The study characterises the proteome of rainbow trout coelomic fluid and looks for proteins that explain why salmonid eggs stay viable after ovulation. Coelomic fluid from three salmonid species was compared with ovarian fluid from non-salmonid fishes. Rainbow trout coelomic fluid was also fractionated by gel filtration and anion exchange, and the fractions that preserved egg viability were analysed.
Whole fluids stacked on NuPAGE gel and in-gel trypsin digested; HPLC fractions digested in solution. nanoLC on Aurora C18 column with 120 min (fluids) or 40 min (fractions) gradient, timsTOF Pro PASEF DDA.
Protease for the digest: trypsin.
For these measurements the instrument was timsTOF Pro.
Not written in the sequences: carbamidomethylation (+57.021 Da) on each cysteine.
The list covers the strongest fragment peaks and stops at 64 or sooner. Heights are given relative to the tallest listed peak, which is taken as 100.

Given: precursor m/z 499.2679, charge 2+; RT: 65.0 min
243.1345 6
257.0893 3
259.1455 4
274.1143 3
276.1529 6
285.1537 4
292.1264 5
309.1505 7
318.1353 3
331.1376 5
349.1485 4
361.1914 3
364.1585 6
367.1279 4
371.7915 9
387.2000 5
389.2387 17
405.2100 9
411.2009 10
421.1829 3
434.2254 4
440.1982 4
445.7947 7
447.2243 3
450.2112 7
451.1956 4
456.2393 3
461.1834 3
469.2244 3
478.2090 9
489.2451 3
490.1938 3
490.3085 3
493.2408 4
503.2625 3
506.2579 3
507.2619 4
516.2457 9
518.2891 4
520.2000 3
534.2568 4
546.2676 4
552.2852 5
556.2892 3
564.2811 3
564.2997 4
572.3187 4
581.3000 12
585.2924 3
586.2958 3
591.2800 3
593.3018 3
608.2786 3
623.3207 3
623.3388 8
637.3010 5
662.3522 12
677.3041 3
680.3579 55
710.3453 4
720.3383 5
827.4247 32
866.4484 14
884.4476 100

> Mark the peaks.
276.1529,y2 +EK
389.2387,y3 +L
623.3388,y5 +SF
680.3579,y6 +G
827.4247,y7 +F
884.4476,y8 +G
518.2891,y4-H2O
662.3522,y6-H2O
405.2100,y7-H2O++
866.4484,y8-H2O
243.1345,internal LE
292.1264,internal FGS
349.1485,internal GFGS

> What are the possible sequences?
IGFGSFLEK [secure, 99%]

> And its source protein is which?
Integrin beta (LOC113045364, A0A6P6JPH0, Carassius auratus), residues 176 to 184 (not unique: other genes encoding it, 12).

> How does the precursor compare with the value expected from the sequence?
Calculated m/z 499.2713 implies an error of -6.8 ppm.